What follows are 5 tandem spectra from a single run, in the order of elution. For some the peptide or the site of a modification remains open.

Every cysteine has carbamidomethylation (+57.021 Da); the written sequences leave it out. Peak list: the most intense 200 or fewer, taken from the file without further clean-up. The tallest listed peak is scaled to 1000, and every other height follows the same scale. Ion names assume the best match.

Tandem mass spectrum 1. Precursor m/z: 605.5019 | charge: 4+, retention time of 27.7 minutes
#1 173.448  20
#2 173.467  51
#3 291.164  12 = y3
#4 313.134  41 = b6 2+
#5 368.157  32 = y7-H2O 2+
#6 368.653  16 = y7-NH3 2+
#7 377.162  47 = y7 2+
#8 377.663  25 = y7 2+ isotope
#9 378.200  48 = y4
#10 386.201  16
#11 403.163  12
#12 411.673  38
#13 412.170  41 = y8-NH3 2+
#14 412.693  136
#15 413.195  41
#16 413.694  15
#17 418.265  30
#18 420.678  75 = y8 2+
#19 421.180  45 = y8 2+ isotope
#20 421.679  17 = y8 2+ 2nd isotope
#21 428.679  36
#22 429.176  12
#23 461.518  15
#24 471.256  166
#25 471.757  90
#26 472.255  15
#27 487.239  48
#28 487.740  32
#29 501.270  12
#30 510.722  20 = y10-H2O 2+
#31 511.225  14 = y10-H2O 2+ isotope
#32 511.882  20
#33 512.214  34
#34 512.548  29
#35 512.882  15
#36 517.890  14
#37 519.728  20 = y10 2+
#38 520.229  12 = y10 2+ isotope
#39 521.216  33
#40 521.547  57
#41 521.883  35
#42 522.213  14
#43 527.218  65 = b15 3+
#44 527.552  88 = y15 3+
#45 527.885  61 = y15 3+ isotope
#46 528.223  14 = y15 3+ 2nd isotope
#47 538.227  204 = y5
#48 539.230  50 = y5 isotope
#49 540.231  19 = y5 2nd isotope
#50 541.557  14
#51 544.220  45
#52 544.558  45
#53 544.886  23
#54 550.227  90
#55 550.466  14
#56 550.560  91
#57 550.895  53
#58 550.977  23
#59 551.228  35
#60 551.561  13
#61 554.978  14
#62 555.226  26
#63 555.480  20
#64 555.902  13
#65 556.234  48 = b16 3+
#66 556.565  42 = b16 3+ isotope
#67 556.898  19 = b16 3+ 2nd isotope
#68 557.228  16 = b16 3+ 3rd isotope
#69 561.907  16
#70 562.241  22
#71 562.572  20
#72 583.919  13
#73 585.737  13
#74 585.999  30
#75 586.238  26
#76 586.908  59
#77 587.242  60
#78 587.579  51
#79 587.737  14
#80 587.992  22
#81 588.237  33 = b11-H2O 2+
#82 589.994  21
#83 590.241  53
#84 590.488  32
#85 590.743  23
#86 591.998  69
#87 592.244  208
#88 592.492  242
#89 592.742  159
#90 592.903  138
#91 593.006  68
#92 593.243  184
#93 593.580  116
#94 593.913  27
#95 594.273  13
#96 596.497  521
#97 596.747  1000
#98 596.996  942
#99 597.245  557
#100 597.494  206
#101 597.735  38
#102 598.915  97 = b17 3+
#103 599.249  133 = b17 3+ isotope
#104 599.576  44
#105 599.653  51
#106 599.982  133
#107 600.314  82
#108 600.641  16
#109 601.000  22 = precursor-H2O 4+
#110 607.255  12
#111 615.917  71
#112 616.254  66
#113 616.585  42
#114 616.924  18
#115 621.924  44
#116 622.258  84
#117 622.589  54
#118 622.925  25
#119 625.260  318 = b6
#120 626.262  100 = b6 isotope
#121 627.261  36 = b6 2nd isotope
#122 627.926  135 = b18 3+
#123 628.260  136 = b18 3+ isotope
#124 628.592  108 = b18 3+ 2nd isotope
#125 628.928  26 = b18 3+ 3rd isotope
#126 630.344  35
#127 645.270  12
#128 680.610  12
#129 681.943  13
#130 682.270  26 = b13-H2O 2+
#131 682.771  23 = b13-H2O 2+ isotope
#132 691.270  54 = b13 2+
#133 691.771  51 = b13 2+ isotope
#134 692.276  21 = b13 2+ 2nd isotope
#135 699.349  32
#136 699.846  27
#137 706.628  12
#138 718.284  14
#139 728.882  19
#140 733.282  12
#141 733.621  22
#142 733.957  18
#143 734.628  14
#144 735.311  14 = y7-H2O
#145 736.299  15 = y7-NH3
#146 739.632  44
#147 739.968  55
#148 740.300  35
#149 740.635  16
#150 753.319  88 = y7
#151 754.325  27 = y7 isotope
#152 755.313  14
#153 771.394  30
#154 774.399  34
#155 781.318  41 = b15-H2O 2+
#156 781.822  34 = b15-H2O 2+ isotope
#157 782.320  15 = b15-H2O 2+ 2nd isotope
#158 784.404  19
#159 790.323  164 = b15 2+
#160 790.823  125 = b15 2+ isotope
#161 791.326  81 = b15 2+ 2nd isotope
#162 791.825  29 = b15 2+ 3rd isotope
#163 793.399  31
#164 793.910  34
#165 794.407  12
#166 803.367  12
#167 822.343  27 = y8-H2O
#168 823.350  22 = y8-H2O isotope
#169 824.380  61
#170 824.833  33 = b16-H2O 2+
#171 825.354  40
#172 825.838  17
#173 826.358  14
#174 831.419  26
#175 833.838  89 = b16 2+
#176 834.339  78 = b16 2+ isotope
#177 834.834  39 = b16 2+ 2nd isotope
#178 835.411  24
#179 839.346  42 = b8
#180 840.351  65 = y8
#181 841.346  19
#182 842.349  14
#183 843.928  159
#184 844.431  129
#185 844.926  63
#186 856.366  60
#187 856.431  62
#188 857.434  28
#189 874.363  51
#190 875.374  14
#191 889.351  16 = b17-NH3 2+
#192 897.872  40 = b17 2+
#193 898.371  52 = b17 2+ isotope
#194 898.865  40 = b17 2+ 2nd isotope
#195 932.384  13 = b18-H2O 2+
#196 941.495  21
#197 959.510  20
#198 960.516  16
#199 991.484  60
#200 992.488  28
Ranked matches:
- SPTSDHVN[Deamidated]GHCTSPTSQSCSSGK, likely

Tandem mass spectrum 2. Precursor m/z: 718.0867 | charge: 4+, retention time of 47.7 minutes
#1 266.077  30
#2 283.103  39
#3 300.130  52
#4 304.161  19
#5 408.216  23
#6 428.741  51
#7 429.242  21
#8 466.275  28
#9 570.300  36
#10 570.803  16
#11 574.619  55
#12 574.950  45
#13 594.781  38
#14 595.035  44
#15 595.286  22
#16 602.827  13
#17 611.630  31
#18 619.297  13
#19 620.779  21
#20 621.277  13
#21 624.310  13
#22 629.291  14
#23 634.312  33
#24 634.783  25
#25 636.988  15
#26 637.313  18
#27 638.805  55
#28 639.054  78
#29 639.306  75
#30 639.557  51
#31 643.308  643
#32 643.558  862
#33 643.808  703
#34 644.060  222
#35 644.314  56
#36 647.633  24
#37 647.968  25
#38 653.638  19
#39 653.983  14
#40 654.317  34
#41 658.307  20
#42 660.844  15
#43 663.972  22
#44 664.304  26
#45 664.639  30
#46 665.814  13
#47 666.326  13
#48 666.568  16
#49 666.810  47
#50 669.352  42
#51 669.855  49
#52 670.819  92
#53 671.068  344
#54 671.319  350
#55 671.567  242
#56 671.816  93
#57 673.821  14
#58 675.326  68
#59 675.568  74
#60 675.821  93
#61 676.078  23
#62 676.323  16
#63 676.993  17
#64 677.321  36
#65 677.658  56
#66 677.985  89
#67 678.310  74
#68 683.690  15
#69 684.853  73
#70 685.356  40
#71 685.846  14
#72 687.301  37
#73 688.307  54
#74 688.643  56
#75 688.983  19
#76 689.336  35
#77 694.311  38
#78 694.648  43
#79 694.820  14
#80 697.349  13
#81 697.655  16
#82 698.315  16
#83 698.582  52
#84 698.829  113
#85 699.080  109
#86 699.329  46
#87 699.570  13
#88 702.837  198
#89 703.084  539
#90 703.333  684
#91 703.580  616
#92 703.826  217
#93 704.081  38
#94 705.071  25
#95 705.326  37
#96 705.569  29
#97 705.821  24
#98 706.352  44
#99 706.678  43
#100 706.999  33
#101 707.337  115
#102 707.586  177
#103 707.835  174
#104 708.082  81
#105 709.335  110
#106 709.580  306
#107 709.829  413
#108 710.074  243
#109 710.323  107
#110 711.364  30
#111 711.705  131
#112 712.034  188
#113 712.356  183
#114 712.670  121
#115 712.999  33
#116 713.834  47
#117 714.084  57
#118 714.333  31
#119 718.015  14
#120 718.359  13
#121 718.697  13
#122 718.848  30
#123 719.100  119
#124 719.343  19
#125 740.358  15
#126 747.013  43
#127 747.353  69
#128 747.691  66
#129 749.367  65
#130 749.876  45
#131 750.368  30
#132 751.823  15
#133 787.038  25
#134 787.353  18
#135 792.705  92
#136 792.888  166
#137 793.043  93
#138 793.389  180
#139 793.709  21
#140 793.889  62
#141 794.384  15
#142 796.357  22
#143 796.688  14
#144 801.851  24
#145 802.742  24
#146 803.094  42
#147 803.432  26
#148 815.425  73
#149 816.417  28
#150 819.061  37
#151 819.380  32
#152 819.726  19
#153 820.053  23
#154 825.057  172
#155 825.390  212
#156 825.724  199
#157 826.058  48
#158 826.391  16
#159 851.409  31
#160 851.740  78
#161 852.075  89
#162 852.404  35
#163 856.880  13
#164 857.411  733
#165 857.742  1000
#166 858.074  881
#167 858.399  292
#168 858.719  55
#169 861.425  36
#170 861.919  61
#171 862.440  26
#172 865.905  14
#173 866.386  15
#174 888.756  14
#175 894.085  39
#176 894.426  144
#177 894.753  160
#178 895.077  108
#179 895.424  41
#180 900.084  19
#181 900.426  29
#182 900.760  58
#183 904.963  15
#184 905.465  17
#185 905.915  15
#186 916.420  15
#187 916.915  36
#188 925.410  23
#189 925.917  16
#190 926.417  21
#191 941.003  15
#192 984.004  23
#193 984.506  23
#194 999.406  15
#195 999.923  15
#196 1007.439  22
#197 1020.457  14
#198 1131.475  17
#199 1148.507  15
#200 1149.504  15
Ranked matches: no reliable match

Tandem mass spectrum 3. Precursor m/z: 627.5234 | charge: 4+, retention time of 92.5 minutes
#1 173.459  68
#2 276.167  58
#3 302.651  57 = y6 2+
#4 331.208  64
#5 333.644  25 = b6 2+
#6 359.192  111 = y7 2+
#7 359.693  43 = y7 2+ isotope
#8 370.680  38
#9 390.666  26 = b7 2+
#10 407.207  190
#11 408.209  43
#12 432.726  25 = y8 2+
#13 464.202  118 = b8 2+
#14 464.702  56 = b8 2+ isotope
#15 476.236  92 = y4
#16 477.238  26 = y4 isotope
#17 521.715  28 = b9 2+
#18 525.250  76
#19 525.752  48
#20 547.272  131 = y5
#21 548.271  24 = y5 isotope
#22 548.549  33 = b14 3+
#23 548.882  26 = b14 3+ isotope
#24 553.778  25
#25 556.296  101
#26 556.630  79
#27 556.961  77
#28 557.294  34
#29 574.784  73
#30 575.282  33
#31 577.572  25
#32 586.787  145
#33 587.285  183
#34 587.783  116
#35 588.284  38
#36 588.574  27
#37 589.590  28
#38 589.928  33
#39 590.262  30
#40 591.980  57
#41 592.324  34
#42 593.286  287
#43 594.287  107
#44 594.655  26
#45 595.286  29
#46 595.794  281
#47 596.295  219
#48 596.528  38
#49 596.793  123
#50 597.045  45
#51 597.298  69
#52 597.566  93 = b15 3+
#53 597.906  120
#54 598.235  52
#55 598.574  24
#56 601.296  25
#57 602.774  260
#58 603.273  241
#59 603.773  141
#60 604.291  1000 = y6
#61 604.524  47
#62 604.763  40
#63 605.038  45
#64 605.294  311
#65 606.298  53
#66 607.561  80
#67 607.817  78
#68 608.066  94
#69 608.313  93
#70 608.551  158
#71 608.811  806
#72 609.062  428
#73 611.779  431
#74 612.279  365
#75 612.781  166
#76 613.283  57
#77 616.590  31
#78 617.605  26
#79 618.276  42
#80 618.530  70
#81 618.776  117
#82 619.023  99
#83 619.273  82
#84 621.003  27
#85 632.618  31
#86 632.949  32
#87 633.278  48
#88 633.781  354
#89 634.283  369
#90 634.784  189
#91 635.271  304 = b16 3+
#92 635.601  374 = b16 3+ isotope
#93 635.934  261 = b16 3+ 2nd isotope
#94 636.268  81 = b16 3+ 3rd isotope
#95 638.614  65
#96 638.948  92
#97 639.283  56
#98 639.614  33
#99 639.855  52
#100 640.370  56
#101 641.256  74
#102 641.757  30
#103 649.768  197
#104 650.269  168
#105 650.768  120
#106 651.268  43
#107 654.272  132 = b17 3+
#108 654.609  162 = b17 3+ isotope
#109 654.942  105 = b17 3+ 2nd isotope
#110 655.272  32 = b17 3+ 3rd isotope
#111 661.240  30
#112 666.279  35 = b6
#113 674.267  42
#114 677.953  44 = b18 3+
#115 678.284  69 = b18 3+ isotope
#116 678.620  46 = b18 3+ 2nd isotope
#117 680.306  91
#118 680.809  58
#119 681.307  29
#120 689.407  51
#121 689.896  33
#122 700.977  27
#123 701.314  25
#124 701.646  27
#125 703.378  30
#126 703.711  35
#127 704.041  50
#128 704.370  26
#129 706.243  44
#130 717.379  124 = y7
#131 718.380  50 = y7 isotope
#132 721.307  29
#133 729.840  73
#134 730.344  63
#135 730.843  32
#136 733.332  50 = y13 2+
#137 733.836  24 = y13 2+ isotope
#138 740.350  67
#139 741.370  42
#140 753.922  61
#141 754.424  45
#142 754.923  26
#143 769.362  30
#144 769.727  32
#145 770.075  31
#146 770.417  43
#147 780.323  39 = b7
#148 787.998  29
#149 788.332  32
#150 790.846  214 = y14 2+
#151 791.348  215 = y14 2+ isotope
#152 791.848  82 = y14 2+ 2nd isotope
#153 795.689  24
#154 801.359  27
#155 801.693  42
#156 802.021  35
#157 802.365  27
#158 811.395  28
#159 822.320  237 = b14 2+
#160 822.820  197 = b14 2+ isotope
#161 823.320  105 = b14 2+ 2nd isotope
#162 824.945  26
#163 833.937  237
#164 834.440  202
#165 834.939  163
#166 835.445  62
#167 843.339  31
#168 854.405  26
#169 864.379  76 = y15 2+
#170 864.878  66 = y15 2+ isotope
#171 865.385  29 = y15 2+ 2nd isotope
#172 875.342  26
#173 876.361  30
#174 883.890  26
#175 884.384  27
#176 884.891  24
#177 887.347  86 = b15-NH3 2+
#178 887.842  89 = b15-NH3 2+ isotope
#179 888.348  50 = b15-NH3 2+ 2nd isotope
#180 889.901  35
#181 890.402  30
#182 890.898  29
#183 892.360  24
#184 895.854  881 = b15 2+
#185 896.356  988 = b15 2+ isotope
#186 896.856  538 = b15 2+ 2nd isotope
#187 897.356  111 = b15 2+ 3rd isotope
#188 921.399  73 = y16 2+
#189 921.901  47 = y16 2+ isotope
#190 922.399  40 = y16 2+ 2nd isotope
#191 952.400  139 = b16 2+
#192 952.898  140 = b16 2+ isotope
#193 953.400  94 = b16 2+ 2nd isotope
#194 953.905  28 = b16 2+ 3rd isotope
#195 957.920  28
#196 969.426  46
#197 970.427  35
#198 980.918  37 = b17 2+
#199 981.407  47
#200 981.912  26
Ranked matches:
- VHN[Deamidated]DAQNFDYDHDAFLGAEEAK, likely
- VHNDAQ[Deamidated]NFDYDHDAFLGAEEAK, unlikely
Positional isomers that this scan does not fully resolve.

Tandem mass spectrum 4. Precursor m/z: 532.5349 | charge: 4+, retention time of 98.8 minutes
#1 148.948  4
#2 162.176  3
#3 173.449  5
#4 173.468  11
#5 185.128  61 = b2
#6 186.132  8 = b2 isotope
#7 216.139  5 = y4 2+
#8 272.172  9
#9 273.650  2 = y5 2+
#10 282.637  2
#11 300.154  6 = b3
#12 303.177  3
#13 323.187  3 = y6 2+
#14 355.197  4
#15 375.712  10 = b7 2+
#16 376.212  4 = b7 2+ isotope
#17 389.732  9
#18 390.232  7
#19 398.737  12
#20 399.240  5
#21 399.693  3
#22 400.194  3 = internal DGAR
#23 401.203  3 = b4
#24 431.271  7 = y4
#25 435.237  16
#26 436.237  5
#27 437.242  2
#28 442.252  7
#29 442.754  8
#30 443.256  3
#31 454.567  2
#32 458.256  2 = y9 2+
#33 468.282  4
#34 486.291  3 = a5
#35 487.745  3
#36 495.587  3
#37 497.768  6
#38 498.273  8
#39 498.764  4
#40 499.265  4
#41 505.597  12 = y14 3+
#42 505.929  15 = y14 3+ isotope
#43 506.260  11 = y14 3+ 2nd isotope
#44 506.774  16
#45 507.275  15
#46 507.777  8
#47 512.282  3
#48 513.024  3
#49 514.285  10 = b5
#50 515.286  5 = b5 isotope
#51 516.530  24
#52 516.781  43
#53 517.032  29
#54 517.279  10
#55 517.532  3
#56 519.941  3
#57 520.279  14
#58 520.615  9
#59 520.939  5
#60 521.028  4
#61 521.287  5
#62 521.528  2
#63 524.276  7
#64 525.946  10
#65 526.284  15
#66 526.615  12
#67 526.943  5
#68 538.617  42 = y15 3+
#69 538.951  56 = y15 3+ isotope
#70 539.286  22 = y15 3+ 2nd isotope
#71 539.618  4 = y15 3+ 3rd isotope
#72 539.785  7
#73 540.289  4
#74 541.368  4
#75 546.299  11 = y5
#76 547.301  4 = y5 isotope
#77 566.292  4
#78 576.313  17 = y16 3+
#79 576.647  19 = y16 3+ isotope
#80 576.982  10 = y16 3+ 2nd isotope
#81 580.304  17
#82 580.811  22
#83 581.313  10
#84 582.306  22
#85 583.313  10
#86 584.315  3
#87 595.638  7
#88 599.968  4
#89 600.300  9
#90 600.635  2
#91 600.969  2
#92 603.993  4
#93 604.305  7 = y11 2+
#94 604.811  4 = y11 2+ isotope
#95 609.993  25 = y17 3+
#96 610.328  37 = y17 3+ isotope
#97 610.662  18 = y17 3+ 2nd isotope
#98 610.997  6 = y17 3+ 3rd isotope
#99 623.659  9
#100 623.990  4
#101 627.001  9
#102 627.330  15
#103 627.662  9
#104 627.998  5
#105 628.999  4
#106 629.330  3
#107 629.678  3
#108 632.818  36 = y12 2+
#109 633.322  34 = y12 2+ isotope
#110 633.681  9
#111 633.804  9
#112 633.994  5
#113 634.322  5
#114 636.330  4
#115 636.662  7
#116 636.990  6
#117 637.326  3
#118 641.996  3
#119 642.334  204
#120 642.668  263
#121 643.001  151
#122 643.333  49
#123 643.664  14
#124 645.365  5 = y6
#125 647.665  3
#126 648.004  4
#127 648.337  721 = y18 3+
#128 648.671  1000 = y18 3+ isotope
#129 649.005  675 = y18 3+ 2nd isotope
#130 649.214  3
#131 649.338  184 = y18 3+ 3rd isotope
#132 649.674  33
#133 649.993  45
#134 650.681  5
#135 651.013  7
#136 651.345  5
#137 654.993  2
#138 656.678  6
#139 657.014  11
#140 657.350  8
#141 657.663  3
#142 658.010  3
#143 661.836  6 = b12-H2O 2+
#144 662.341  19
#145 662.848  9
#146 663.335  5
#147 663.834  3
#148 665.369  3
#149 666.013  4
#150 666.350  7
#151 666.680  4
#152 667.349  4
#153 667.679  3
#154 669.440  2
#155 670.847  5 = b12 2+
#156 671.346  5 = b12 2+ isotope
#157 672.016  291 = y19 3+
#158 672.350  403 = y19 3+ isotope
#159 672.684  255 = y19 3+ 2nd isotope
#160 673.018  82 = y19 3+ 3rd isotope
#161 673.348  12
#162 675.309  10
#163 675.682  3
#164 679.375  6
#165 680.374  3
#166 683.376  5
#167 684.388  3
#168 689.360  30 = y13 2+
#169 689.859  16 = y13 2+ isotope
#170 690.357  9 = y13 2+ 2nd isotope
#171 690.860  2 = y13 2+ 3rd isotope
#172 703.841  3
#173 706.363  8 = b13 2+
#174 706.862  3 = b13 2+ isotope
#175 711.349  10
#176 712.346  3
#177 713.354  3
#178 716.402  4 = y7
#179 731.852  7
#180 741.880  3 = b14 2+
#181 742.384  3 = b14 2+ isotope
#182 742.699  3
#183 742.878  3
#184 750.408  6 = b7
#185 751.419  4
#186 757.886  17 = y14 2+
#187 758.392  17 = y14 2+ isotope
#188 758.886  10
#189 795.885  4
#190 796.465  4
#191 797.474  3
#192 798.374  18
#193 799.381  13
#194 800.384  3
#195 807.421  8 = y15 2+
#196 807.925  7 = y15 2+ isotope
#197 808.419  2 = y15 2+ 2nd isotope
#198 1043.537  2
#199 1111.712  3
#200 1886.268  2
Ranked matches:
- LAS[Formyl]TLVHLGEYQAAVDGARK, unlikely
- LAST[Formyl]LVHLGEYQAAVDGARK, unlikely
Positional isomers that this scan does not fully resolve.

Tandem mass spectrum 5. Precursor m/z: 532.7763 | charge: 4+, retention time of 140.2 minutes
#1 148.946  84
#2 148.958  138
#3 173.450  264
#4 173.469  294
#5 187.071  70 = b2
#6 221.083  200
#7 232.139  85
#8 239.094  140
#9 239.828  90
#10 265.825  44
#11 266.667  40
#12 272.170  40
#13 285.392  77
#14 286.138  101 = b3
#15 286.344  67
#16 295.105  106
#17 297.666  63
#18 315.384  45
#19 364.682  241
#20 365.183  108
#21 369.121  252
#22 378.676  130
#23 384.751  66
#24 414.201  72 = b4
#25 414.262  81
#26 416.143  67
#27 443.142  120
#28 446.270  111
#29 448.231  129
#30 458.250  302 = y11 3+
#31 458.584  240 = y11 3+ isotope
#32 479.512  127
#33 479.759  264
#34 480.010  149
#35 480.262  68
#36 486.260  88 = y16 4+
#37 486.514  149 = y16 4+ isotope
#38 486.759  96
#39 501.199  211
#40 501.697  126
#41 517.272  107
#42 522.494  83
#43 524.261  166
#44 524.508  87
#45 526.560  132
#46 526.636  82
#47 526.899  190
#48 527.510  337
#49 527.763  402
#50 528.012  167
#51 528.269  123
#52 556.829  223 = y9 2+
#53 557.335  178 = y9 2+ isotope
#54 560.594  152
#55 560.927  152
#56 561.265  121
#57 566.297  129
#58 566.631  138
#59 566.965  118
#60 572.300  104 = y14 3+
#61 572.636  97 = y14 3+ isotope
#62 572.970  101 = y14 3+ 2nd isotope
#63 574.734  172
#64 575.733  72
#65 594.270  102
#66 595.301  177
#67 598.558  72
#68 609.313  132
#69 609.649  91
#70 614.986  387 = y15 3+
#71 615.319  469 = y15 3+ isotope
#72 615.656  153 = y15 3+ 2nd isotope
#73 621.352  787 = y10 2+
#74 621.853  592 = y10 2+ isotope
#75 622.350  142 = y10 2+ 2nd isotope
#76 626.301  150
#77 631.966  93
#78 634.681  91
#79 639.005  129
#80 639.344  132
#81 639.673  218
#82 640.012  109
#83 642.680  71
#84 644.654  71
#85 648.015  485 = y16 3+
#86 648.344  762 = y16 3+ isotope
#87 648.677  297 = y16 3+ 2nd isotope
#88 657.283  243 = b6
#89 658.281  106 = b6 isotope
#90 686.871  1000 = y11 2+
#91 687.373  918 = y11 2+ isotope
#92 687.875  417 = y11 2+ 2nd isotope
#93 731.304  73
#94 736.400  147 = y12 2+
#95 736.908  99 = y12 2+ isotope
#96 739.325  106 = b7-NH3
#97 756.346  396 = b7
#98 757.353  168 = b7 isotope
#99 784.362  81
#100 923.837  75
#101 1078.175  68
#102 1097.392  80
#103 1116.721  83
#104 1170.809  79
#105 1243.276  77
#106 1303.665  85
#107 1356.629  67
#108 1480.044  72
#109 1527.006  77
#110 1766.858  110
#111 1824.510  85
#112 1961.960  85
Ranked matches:
- ADVQENVMEYLHVLSRPK, probable

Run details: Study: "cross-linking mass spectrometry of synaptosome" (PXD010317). The sample derives from Mus musculus. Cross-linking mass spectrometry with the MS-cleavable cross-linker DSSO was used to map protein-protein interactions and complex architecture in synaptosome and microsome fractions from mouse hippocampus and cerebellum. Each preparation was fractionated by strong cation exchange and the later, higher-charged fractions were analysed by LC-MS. Conditions of this sample: run type: fraction series; strain: C57BL/6; material: hippocampus; extract: synaptosome fraction; treatment: DSSO cross-linking; fraction: SCX fraction 17. Enzyme: trypsin. Fragmentation was carried out by CID, with LTQ Orbitrap Elite as the instrument.